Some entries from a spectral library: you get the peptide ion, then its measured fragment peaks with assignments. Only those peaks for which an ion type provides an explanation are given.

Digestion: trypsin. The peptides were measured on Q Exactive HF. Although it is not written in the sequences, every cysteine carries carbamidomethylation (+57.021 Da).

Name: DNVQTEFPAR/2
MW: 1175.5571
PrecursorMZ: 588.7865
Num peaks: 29
84.045 10 Imm-E-H2O
88.040 12 a1
101.071 8 Imm-Q
102.055 2 Imm-E
120.081 8 Imm-F
158.092 2 y1-NH3
169.097 5 PA internal
175.119 19 y1
186.123 7 NV-CO internal
202.082 10 a2
212.066 10 b2-H2O
213.050 13 b2-NH3
214.118 6 NV internal
228.134 11 VQ internal
230.077 100 b2
301.150 5 a3
312.119 5 b3-NH3
326.179 12 y3-NH3
329.145 17 b3
343.208 25 y3
415.710 7 y7-H2O++
473.247 2 y4-NH3
490.276 32 y4
619.320 20 y5
720.367 57 y6
830.417 13 y7-H2O
831.405 16 y7-NH3
848.426 38 y7
947.492 10 y8
Reliability: very strong

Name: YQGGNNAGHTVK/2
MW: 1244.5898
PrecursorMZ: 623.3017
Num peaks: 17
110.072 3 Imm-H
129.103 5 y1-H2O
130.087 4 y1-NH3
136.076 100 Imm-Y
147.113 18 y1
275.103 17 b2-NH3
292.129 29 b2
532.759 6 y11-H2O++
533.263 6 y11-NH3++
541.306 4 y5
541.777 3 y11++
612.347 4 y6
726.380 4 y7
897.445 3 y9
936.454 6 y10-H2O
954.471 55 y10
1065.500 4 y11-NH3
Reliability: very strong